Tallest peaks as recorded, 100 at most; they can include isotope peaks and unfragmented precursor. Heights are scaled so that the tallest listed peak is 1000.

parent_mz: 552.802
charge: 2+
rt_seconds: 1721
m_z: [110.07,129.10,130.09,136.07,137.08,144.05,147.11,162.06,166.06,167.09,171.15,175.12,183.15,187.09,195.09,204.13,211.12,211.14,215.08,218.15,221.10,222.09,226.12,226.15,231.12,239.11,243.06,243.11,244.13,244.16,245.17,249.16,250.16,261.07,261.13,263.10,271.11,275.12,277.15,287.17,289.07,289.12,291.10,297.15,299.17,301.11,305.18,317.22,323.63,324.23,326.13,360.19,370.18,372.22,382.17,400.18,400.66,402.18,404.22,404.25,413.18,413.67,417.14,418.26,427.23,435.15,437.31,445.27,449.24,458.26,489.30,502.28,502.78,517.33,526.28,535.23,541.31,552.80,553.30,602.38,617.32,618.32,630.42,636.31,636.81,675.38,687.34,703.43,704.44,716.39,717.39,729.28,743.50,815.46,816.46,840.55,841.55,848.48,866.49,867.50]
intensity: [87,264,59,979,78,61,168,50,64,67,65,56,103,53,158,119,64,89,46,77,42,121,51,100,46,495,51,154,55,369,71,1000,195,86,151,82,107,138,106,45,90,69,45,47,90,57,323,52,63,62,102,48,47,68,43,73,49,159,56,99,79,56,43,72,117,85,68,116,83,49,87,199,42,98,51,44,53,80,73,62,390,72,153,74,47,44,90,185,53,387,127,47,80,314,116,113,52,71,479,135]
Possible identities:
1. THYTLALTGK: 99%
PTMs: none
Monoisotopic mass: 1103.5975 Da
Assigned peaks:
m/z 147.11: y1
m/z 204.13: y2
m/z 305.18: y3
m/z 418.26: y4
m/z 489.30: y5
m/z 602.38: y6
m/z 703.43: y7
m/z 866.49: y8
m/z 502.28: y9++
m/z 239.11: b2
m/z 402.18: b3
m/z 687.34: b6
m/z 129.10: y1-H2O
m/z 130.09: y1-NH3
m/z 287.17: y3-H2O
m/z 848.48: y8-H2O
m/z 221.10: b2-H2O
m/z 211.12: a2
m/z 552.80: precursor++
m/z 449.24: int YTLA
m/z 110.07: H immonium
m/z 136.07: Y immonium
m/z 137.08: Y immonium isotope
m/z 502.78: y9++ isotope
m/z 553.30: precursor++ isotope
m/z 704.44: y7 isotope
m/z 867.50: y8 isotope

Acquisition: Proteolytic enzyme: trypsin. Setup: Orbitrap Fusion Lumos, HCD.